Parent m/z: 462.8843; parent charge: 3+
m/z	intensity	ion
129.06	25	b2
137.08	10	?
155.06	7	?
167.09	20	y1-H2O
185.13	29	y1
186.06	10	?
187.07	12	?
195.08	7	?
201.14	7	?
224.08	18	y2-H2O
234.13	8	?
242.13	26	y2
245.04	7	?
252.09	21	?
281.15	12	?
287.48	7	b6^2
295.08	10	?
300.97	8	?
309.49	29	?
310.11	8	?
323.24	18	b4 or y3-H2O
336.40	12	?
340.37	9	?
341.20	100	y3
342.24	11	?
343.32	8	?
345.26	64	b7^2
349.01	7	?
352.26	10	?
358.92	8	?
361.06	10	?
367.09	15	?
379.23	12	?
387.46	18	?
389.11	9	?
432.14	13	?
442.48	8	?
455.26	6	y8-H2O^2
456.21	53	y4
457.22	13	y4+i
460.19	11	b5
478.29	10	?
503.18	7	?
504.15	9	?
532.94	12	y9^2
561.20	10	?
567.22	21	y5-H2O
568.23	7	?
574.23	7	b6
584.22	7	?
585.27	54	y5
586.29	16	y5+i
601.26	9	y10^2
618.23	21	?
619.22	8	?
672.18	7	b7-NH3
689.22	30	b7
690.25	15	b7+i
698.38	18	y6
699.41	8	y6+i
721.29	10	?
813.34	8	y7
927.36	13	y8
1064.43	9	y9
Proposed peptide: AGGHHNDLEDVGR[+10.0083]
Match probability: 0.99
Modified residues: a heavy SILAC label on R13
Chemical formula: C49[13C]6H85N17[15N]4O21
Explained intensity: 61%
Organism: Homo sapiens
Measured neutral mass: 1385.631 Da
Order not fixed by the main ion series: A1-G2

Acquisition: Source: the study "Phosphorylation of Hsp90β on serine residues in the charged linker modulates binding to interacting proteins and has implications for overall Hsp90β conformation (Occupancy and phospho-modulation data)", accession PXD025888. Sample: Homo sapiens. The experiment used Orbitrap Fusion as its mass spectrometer. Low-resolution MS/MS; allow 0.5 m/z on fragment masses.